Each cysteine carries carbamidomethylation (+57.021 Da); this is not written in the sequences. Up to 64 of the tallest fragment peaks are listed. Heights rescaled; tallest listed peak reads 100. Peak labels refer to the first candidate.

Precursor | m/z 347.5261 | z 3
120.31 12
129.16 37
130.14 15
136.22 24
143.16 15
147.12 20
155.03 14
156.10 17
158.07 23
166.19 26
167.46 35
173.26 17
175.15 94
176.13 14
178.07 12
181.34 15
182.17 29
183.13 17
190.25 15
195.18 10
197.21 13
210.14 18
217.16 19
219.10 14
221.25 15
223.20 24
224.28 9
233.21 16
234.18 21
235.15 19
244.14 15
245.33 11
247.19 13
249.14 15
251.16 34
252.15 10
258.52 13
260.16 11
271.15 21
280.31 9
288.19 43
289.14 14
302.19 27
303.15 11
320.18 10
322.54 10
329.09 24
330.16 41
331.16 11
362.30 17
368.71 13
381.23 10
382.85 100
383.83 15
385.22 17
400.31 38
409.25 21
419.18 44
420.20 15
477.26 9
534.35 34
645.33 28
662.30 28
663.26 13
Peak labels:
y1-17: 158.07
y1: 175.15
b3^2: 190.25
y2-17: 271.15
y2: 288.19
y6^2: 400.31
y3: 419.18
y3+i: 420.20
y4: 534.35
y5: 662.30
y5+i: 663.26
Matches:
1) KIHQDMIR - 99%
PTMs: none
Elemental formula: C44H77N15O12S
Calculated monoisotopic mass: 1039.5597 Da
Precursor error: -3.1 ppm
Cleavages seen: 6 of 7
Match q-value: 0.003
Protein match: Proteasome activator complex subunit 4 (PSME4, Q14997)
Location: 962-969
Protein's organism: Homo sapiens
Neutral mass: 1039.556 Da

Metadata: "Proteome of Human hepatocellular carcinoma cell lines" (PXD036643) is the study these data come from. Sampled organism(s): Homo sapiens. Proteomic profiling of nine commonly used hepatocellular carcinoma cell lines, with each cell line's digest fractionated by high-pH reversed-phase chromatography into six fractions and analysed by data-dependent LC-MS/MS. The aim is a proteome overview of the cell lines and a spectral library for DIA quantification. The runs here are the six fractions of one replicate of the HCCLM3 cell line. Sample details: run type: fraction series; strain: HCCLM3; material: cultured cells; health: hepatocellular carcinoma; medium: DMEM with 10% fetal bovine serum; extract: whole-cell lysate tryptic peptides, high-pH reversed-phase fractionated; fraction: 3. Protein cleavage by trypsin. Instrument = Q Exactive HF; fragmentation = HCD. Fragment m/z values are accurate only to about 0.5.